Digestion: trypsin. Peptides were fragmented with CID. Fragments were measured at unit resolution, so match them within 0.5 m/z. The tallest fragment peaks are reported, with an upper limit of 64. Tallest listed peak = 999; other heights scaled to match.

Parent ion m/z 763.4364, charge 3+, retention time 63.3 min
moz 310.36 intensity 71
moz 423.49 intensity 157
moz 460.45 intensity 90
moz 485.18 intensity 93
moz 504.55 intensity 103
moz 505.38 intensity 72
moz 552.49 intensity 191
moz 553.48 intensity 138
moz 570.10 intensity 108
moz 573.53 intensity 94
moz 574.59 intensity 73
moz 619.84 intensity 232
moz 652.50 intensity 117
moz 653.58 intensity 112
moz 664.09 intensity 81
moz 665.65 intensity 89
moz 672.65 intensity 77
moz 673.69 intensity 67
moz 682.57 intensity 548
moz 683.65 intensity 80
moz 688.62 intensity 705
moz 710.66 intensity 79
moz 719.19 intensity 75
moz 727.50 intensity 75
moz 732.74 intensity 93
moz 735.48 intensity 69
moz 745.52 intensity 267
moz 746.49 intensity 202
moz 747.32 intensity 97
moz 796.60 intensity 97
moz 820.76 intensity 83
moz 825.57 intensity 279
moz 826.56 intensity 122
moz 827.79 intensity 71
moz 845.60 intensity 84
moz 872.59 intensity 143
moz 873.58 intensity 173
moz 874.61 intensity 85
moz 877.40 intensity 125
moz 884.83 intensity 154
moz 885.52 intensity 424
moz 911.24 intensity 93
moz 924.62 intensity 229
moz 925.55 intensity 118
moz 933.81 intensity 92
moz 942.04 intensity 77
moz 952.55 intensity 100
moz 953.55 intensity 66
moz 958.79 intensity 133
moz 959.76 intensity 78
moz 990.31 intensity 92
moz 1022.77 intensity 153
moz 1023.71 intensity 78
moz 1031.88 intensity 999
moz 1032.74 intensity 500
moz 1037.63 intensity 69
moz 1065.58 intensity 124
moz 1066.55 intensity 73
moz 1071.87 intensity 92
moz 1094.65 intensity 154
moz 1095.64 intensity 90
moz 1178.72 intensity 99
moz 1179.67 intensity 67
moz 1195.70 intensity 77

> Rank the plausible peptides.
1. IIPAIATATAVATGLVC[+57.0215]LELYK (prob. 0.99)

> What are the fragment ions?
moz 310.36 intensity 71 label y2+
moz 423.49 intensity 157 label y3+
moz 460.45 intensity 90 label unassigned
moz 485.18 intensity 93 label unassigned
moz 504.55 intensity 103 label unassigned
moz 505.38 intensity 72 label unassigned
moz 552.49 intensity 191 label y4+
moz 553.48 intensity 138 label unassigned
moz 570.10 intensity 108 label unassigned
moz 573.53 intensity 94 label unassigned
moz 574.59 intensity 73 label unassigned
moz 619.84 intensity 232 label unassigned
moz 652.50 intensity 117 label unassigned
moz 653.58 intensity 112 label unassigned
moz 664.09 intensity 81 label unassigned
moz 665.65 intensity 89 label y5+
moz 672.65 intensity 77 label unassigned
moz 673.69 intensity 67 label unassigned
moz 682.57 intensity 548 label b15++
moz 683.65 intensity 80 label unassigned
moz 688.62 intensity 705 label unassigned
moz 710.66 intensity 79 label unassigned
moz 719.19 intensity 75 label y13++
moz 727.50 intensity 75 label unassigned
moz 732.74 intensity 93 label b16++
moz 735.48 intensity 69 label unassigned
moz 745.52 intensity 267 label unassigned
moz 746.49 intensity 202 label unassigned
moz 747.32 intensity 97 label unassigned
moz 796.60 intensity 97 label unassigned
moz 820.76 intensity 83 label unassigned
moz 825.57 intensity 279 label y6+
moz 826.56 intensity 122 label y6+ M+1
moz 827.79 intensity 71 label unassigned
moz 845.60 intensity 84 label unassigned
moz 872.59 intensity 143 label unassigned
moz 873.58 intensity 173 label unassigned
moz 874.61 intensity 85 label unassigned
moz 877.40 intensity 125 label unassigned
moz 884.83 intensity 154 label unassigned
moz 885.52 intensity 424 label unassigned
moz 911.24 intensity 93 label unassigned
moz 924.62 intensity 229 label y7+
moz 925.55 intensity 118 label y7+ M+1
moz 933.81 intensity 92 label b19++
moz 942.04 intensity 77 label unassigned
moz 952.55 intensity 100 label unassigned
moz 953.55 intensity 66 label unassigned
moz 958.79 intensity 133 label unassigned
moz 959.76 intensity 78 label unassigned
moz 990.31 intensity 92 label b20++
moz 1022.77 intensity 153 label b11+
moz 1023.71 intensity 78 label b11+ M+1
moz 1031.88 intensity 999 label y20++
moz 1032.74 intensity 500 label unassigned
moz 1037.63 intensity 69 label y8+
moz 1065.58 intensity 124 label unassigned
moz 1066.55 intensity 73 label unassigned
moz 1071.87 intensity 92 label b21++
moz 1094.65 intensity 154 label y9+
moz 1095.64 intensity 90 label y9+ M+1
moz 1178.72 intensity 99 label y10-NH3+
moz 1179.67 intensity 67 label y10-NH3+ M+1
moz 1195.70 intensity 77 label y10+

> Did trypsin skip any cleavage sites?
The peptide contains none.

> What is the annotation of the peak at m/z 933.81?
m/z 933.81 is assigned as b19++, that is, the first 19 residues (IIPAIATATAVATGLVCLE), charge 2+.

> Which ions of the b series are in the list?
b11, b15, b16, b19, b20 and b21.

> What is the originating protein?
E1 ubiquitin-activating enzyme (CHLRE_09g386400v5, A8J1C1), residues 902 to 923.